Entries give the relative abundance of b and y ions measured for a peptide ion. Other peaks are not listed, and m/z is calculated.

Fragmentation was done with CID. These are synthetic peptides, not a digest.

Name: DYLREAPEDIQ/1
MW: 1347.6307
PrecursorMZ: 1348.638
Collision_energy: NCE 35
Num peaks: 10
548.283 2 b4
601.283 3 y5
677.325 4 b5
748.362 3 b6
957.464 2 y8
974.458 33 b8
1070.548 2 y9
1089.485 100 b9
1202.569 7 b10
1233.611 42 y10

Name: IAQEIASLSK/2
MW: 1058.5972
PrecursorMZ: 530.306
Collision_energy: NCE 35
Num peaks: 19
185.128 17 b2
234.145 11 y2
309.695 2 y6^2
313.187 16 b3
347.229 11 y3
434.261 57 y4
438.245 100 y8^2
442.230 22 b4
473.764 11 y9^2
505.298 59 y5
555.314 20 b5
618.382 38 y6
626.351 31 b6
713.383 4 b7
747.425 63 y7
826.467 6 b8
875.483 66 y8
913.499 6 b9
946.520 20 y9

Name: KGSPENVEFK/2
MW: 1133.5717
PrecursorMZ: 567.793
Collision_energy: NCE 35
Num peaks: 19
186.124 7 b2
273.156 5 b3
294.181 67 y2
421.206 1 b8^2
423.224 7 y3
431.719 4 y7^2
475.235 3 y8^2
494.740 3 b9^2
499.251 5 b5
522.292 3 y4
613.294 3 b6
636.335 8 y5
712.362 8 b7
765.378 3 y6
841.405 100 b8
862.430 33 y7
949.463 17 y8
988.473 23 b9
1006.484 68 y9

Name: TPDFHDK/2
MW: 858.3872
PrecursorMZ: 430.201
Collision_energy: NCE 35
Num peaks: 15
147.113 4 y1
199.108 10 b2
262.140 7 y2
273.637 10 y4^2
314.135 6 b3
331.151 20 y5^2
357.148 2 b6^2
379.677 100 y6^2
399.199 9 y3
461.203 2 b4
546.267 14 y4
598.262 5 b5
661.294 35 y5
713.289 14 b6
758.347 9 y6

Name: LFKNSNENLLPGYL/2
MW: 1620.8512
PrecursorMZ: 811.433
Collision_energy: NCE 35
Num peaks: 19
295.165 4 y2
449.239 68 y4
562.324 13 y5
635.843 2 b11^2
664.354 2 b12^2
675.408 2 y6
681.357 2 y12^2
704.373 2 b6
745.886 8 b13^2
754.891 1 y13^2
789.451 4 y7
833.415 4 b7
947.458 2 b8
1032.536 1 y9
1060.542 12 b9
1173.626 100 b10
1233.611 2 y11
1327.700 1 b12
1361.706 2 y12

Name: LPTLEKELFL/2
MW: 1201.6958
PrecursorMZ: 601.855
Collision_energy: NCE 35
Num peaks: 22
211.144 3 b2
279.170 22 y2
312.192 5 b3
341.710 2 b6^2
392.254 1 y3
406.232 2 b7^2
425.276 3 b4
462.774 2 b8^2
496.787 3 y8^2
521.297 1 y4
536.308 100 b9^2
545.313 70 y9^2
554.318 12 b5
649.392 7 y5
682.413 6 b6
778.435 20 y6
811.456 4 b7
891.519 14 y7
924.540 26 b8
992.566 19 y8
1071.609 15 b9
1089.619 4 y9